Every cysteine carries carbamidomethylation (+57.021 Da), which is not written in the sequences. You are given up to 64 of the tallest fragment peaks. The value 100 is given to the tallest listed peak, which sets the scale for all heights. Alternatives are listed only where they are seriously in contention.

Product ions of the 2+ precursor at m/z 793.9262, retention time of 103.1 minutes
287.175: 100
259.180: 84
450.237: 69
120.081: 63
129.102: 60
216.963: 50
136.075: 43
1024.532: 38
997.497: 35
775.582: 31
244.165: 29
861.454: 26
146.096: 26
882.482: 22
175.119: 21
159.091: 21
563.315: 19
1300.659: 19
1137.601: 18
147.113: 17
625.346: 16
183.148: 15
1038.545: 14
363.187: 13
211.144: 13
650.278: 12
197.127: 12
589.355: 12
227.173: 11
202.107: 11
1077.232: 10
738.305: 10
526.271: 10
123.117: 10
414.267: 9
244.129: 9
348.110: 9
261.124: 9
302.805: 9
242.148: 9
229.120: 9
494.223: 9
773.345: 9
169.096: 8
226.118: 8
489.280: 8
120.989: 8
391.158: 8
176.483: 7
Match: (+26.02)-LFYIYTSGTTGLPK
Certainty: highly likely
Modifications: an acetaldehyde adduct on the N-terminus; Calculated mass: 1585.8392 Da; Error: -0.8 ppm; Matched intensity: 57%; Cleavages seen: 7 of 13; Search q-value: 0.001; Residues the ladder does not order: L1-F2, T6-T10, G11-L12
Assignments: y1 (147.113); y2 (244.165); y4 (414.267); y9 (861.454); y10 (1024.532); y11 (1137.601); y12 (1300.659); b2 (287.175); b3 (450.237); b4 (563.315); y1-H2O (129.102); a2 (259.180); LP-CO internal (183.148); LP internal (211.144); immonium F (120.081); immonium Y (136.075)

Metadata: The sample was sourced from Mus musculus. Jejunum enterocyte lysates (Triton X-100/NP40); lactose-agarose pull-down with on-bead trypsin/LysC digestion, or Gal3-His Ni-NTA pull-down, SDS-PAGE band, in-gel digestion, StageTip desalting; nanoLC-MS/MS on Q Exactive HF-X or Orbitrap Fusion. Sample conditions: strain: C57BL/6; material: jejunum enterocytes. Digestion: trypsin. The fragmentation method was HCD.